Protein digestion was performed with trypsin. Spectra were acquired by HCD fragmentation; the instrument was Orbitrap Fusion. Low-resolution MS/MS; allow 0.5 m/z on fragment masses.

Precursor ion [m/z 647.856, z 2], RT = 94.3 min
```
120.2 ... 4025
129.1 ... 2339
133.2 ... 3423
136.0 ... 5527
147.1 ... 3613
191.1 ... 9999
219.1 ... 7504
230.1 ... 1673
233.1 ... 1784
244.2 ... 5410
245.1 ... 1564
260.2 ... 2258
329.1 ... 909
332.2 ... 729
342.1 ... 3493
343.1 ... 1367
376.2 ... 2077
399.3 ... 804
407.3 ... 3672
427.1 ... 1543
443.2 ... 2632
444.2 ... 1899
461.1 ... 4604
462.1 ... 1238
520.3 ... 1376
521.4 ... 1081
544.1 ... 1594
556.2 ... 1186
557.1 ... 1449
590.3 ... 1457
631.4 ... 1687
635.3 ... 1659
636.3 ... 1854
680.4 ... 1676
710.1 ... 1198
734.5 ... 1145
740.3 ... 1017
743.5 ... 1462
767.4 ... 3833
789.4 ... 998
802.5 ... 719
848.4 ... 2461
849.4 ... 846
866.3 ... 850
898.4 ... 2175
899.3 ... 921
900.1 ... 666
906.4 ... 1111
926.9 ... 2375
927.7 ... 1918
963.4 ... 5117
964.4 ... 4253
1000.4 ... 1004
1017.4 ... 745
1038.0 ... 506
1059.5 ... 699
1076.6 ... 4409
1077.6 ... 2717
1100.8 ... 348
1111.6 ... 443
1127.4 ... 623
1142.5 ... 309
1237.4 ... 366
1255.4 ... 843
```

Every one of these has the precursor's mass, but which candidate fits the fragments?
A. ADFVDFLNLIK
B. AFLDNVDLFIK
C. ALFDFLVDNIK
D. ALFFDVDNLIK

B - AFLDNVDLFIK. Totals of matched b and y ions: 2 for A, 11 for B, 6 for C and 5 for D.

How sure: 99%
Explained peaks:
mz,ion
147.1,y1 +K
260.2,y2 +I
407.3,y3 +F
520.3,y4 +L
635.3,y5 +D
734.5,y6 +V
848.4,y7 +N
963.4,y8 +D
1076.6,y9 +L
219.1,b2 +AF
332.2,b3 +L
129.1,y1-18
1059.5,y9-17
1017.4,b9-18
191.1,a2
120.2,imm(F)
849.4,y7 13C
1077.6,y9 13C